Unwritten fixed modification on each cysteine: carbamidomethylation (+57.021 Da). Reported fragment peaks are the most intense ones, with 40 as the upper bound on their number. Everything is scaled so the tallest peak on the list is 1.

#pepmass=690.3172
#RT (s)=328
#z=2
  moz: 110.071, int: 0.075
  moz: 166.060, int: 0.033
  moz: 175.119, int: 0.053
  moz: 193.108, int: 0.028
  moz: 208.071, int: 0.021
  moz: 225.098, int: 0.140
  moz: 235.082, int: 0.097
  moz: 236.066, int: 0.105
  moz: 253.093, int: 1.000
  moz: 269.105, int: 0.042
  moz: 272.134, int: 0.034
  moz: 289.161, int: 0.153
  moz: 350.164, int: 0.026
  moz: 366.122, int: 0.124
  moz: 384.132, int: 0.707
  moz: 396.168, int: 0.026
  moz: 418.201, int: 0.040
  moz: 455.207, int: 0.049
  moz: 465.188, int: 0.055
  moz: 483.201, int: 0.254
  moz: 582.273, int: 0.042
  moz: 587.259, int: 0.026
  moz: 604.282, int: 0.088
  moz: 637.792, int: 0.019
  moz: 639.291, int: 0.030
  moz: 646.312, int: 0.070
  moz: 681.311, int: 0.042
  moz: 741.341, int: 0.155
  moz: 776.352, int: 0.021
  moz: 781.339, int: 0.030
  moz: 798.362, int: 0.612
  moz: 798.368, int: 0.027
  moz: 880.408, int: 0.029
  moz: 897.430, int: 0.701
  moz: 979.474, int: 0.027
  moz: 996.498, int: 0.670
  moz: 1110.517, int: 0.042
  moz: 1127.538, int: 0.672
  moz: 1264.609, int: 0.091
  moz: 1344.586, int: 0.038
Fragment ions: 175.119: y1 +R; 289.161: y2 +N; 418.201: y3 +E; 604.282: y4 +W; 741.341: y5 +H; 798.362: y6 +G; 897.430: y7 +V; 996.498: y8 +V; 1127.538: y9 +M; 253.093: b2 +DH; 384.132: b3 +M; 483.201: b4 +V; 582.273: b5 +V; 639.291: b6 +G; 776.352: b7 +H; 272.134: y2-NH3; 587.259: y4-NH3; 781.339: y6-NH3; 880.408: y7-NH3; 979.474: y8-NH3; 1110.517: y9-NH3; 235.082: b2-H2O; 366.122: b3-H2O; 465.188: b4-H2O; 225.098: a2; 455.207: a4; 681.311: parent-H2O++; 269.105: internal HM; 110.071: H immonium
Best candidate: DHMVVGHWENR (very high)
Modifications: none
Molecular formula: C59H86N20O17S
Error: -0.1 ppm
Bond coverage: 9 of 10
Measured neutral mass: 1378.620 Da

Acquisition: Proteins were proteolysed with trypsin. The instrument used was Orbitrap Fusion Lumos.